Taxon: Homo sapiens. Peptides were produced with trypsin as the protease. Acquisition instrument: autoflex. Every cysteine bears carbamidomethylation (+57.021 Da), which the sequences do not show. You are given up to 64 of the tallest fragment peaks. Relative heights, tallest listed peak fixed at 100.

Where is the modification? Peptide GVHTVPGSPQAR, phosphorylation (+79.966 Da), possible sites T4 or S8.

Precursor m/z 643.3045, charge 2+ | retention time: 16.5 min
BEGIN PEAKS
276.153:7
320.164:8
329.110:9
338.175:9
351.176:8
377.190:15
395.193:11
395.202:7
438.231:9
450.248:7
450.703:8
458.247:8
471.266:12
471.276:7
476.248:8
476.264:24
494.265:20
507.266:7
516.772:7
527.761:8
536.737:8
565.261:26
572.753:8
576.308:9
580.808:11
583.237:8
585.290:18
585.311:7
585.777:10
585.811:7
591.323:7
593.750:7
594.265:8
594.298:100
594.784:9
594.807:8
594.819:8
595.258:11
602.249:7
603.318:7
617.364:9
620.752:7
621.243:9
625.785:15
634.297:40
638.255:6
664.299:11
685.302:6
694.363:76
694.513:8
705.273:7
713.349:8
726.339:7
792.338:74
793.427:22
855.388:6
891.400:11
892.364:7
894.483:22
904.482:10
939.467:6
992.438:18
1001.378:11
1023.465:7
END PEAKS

S8 carries the modification: GVHTVPGS(+79.97)PQAR. When tested against b5 at 494.265, y7 at 792.338 and y8 at 891.400, the placement at S8 holds and the placement at T4 does not.

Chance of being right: 99%
Assignments: {"b4-H2O": 377.190, "b4": 395.202, "y4": 471.266, "b5-H2O": 476.264, "b5": 494.265, "b11-H3PO4++": 507.266, "y10++": 565.261, "b6": 591.323, "y5-NH3": 621.243, "parent-H2O++": 634.297, "y5": 638.255, "y7-H3PO4": 694.363, "y7": 792.338, "y8-H3PO4": 793.427, "y8": 891.400, "y9-H3PO4": 894.483, "y9": 992.438}